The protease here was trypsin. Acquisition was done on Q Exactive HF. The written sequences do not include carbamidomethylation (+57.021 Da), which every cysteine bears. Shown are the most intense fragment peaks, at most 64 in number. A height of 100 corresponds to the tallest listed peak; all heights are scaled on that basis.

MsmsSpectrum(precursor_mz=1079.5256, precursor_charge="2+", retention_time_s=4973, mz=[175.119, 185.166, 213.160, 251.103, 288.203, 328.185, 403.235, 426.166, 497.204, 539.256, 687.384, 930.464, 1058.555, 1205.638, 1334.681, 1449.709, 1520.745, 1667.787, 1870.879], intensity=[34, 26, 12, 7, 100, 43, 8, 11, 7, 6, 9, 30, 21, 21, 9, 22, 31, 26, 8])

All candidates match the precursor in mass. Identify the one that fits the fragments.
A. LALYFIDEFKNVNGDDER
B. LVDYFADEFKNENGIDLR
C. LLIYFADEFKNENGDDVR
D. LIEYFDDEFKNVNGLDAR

LVDYFADEFKNENGIDLR, choice B.

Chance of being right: 99%
Annotated peaks: y1 175.119, a2 185.166, b2 213.160, y2 288.203, b3 328.185, y3 403.235, DYF internal 426.166, DYFA internal 497.204, y6 687.384, y8 930.464, y9 1058.555, y10 1205.638, y11 1334.681, y12 1449.709, y13 1520.745, y14 1667.787, b16 1870.879